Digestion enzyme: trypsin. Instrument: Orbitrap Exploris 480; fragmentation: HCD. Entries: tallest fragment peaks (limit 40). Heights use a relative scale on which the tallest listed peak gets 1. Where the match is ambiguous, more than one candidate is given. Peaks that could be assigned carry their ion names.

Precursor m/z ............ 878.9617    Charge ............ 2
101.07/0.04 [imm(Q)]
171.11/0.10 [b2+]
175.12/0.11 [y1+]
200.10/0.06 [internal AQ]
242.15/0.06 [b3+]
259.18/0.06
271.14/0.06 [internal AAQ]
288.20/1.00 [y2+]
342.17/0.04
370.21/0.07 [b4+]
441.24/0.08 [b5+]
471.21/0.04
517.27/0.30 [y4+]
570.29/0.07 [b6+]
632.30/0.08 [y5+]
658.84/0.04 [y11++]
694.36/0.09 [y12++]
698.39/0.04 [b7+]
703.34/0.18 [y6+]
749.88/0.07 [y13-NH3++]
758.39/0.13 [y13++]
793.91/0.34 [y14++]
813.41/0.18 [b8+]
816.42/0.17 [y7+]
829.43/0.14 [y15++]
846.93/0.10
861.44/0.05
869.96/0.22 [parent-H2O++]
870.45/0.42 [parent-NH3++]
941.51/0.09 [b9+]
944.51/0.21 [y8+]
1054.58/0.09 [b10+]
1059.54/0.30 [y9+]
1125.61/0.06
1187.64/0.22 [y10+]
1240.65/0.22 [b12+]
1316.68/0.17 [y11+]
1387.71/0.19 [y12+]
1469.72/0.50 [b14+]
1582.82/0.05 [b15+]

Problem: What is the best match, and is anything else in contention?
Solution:
#1 VAAQAEKDKLADNDIR 0.99

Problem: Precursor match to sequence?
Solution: The calculated m/z equals 878.9630; accordingly, the error equals -1.5 ppm.

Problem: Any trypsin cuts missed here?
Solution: 2 missed: after K7 and K9.